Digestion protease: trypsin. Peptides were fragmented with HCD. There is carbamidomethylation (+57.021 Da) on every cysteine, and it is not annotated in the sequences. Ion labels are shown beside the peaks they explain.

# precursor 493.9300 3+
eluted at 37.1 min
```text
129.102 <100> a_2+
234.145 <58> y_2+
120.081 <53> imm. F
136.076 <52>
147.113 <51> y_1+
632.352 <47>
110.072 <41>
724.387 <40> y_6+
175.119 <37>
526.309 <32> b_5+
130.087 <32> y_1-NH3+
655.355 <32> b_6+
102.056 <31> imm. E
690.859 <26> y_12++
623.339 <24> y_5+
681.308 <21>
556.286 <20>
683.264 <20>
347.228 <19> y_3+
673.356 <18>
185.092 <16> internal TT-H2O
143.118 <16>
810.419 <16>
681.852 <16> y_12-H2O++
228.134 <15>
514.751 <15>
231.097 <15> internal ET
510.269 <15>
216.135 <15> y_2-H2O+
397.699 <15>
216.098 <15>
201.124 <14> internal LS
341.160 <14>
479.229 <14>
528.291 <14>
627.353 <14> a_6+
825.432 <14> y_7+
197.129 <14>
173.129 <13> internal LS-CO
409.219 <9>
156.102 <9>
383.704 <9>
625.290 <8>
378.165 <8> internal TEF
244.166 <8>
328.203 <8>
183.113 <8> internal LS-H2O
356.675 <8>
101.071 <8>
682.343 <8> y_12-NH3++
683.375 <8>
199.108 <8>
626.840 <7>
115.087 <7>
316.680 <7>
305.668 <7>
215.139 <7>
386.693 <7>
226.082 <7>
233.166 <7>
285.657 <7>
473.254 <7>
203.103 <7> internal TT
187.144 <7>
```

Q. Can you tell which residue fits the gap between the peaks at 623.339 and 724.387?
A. A gap of 101.048 fits threonine (T), residue mass 101.048.

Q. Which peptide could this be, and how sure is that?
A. VGRVNETTEFLSK (very strong)